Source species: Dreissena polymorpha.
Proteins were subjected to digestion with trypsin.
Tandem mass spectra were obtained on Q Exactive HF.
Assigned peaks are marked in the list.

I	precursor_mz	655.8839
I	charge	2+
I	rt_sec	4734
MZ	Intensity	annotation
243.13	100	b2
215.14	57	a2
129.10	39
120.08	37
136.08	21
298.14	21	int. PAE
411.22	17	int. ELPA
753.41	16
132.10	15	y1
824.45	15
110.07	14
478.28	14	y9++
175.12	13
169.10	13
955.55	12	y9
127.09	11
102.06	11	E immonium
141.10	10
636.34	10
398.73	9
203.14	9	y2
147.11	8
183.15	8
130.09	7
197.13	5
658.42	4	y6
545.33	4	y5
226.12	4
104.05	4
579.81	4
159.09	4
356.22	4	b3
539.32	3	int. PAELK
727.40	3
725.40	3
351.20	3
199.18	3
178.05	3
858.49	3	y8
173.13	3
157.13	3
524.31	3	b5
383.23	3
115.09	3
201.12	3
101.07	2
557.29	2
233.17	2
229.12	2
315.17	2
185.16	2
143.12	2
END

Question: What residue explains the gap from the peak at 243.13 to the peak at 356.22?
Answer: gap=113.09; residue=leucine or isoleucine (L/I); residue mass=113.08

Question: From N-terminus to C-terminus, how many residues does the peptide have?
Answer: Its length is 12 residues.

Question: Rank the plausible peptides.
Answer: LELPAELKDVAL (confidence 0.99)

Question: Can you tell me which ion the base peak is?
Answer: The signal at m/z 243.13 corresponds to b2, namely the first 2 residues (LE), charge 1+.